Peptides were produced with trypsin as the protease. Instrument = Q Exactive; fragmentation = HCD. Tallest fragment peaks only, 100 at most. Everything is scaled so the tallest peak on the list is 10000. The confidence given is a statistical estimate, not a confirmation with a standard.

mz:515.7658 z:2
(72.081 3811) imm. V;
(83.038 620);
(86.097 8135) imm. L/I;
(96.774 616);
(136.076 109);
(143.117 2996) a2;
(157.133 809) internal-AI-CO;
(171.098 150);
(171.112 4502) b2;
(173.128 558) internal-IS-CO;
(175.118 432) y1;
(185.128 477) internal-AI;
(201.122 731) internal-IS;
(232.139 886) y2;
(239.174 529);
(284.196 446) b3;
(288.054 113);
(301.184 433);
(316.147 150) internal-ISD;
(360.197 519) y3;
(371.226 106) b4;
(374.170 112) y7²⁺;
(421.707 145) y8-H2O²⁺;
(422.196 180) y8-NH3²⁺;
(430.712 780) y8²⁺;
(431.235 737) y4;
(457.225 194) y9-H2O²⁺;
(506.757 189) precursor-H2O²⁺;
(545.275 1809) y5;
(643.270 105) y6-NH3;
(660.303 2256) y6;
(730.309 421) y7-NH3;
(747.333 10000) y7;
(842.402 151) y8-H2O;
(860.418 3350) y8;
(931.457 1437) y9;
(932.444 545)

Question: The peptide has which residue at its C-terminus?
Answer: Residue: arginine (R).

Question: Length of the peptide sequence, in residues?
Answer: It contains 10 residues.

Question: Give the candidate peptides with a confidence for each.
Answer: VAISDNAQGR 99%

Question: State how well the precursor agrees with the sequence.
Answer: By calculation the m/z is 515.7674, which means an error of -3.2 ppm.